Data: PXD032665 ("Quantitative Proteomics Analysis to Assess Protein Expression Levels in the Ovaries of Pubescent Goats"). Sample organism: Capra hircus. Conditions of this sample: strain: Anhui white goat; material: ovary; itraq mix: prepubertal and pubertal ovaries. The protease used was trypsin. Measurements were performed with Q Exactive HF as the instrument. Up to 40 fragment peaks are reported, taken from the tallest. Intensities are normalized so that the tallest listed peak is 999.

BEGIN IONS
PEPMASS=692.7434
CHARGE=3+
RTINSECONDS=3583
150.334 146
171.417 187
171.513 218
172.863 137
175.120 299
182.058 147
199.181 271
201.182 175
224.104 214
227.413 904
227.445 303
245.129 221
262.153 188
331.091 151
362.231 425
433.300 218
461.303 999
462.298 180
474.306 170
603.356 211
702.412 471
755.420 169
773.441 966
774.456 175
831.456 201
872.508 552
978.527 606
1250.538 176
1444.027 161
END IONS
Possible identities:
#1 (+304.21)-GVPGSAVLLFEVELVSR - 90%
Modifications: an iTRAQ 8-plex tag on the N-terminus | Elemental formula: C88[13C]7H158N23[15N]O27 | Precursor error: +7.2 ppm | Explained intensity: 62% | Backbone bonds with an ion: 11 of 16 | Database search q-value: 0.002 | Order not fixed by the main ion series: P3-S5, E11-V12, L14-V15
Ions assigned: 175.120 (y1), 245.129 (y2-NH3), 262.153 (y2), 362.231 (b1), 433.300 (a2), 461.303 (b2), 474.306 (y4), 603.356 (y5), 702.412 (b5), 755.420 (b6-H2O), 773.441 (b6), 831.456 (y7), 872.508 (b7), 978.527 (y8)